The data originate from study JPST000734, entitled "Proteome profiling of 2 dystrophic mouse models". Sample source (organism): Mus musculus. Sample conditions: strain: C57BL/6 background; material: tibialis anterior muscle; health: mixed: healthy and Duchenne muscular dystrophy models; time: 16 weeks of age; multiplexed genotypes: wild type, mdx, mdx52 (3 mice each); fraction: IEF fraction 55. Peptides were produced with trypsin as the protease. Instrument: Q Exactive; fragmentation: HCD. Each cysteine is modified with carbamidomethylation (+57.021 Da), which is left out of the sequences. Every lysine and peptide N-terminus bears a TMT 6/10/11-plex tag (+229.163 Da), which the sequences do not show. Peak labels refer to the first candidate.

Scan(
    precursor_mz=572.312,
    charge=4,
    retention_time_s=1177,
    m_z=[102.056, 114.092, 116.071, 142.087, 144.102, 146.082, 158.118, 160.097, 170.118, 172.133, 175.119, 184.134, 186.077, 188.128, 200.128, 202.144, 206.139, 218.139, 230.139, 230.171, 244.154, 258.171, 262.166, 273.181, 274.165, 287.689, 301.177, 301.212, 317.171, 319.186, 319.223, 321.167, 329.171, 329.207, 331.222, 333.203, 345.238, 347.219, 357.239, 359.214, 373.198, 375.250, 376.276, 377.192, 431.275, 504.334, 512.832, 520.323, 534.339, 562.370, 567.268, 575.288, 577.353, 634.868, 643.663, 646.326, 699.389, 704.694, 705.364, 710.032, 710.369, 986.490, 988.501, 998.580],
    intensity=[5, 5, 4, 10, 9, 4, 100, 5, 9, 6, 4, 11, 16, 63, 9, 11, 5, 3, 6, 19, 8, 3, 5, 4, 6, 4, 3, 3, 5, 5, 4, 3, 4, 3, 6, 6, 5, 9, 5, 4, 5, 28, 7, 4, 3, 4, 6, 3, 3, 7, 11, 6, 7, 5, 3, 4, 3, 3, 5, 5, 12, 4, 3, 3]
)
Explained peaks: 376.28 y1 +K, 504.33 y2 +Q, 512.83 y4 2+ +YK, 577.35 y5 2+ +E, 634.87 y6 2+ +D, 699.39 y7 2+ +E, 359.21 b1 +E, 575.29 b3 +SE, 646.33 b4 +A, 567.27 b8 2+, 244.15 y2-NH3 2+, 331.22 a1, 102.06 imm. E, 230.17 whole tag
What it could be:
  ESEASREDEYKQK	very likely
Elemental formula: C89[13C]12H163N22[15N]3O34; Share of listed intensity explained: 17%; Source protein: Protein phosphatase 1 regulatory subunit 12A (Ppp1r12a, Q9DBR7); Organism: Mus musculus; Residues whose order the peaks leave open: S2-E3, S5-R6, Y10-K11